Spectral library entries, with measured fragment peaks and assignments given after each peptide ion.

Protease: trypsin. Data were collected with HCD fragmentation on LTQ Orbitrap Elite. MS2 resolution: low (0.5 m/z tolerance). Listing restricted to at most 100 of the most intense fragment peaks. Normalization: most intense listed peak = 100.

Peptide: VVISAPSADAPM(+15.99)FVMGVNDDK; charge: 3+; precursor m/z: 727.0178
(171.13,40) = a2
(172.16,6)
(185.08,9)
(199.15,57) = b2
(200.10,6)
(201.14,8)
(245.07,21)
(246.06,6)
(254.06,13)
(262.12,14) = y2
(312.29,11) = b3
(313.31,7)
(325.15,6)
(339.21,23)
(345.22,8)
(353.25,14)
(357.19,12)
(371.18,35)
(372.17,10)
(381.25,16)
(389.58,6)
(391.17,7)
(392.12,10)
(399.27,10) = b4
(414.21,7)
(424.21,9)
(425.25,8)
(439.17,6)
(442.26,28)
(446.42,7)
(452.24,22) = b5-18
(456.18,7)
(470.35,18) = b5
(471.24,8)
(491.21,33) = y4
(492.23,8) = y4 isotope
(512.40,7)
(513.21,6)
(541.25,7)
(555.25,6)
(579.31,8)
(582.39,10)
(583.25,6)
(590.22,8) = y5
(594.28,7)
(600.25,7)
(603.01,12)
(635.11,100) = y11(2+)
(636.04,22)
(638.33,7)
(647.28,61) = y6
(648.33,25) = y6 isotope
(652.46,6)
(654.46,6) = b7
(670.48,12) = y12(2+)
(680.40,9)
(686.25,11)
(687.31,7)
(709.37,10)
(713.28,7)
(718.65,7)
(778.40,57) = y7
(779.44,21) = y7 isotope
(780.46,10)
(781.42,8)
(794.42,6)
(798.52,8)
(814.85,8)
(820.40,7)
(823.74,19)
(833.18,9)
(847.20,11)
(855.70,64) = y16(2+)
(856.45,24)
(859.15,8)
(868.54,27)
(869.55,8)
(877.52,19) = y8
(878.49,12) = y8 isotope
(891.18,11) = y17(2+)
(893.59,13)
(894.37,9)
(904.58,7)
(911.53,10) = b10
(912.59,7) = b10 isotope
(967.62,16)
(1007.68,7)
(1024.54,24) = y9
(1025.56,13) = y9 isotope
(1026.63,7)
(1027.47,7)
(1171.67,9) = y10
(1204.63,15)
(1205.59,11)
(1268.67,25) = y11
(1269.62,28)
(1270.66,13)
(1339.65,6) = y12
(1340.59,7)
(1455.63,7)
Reliability: very strong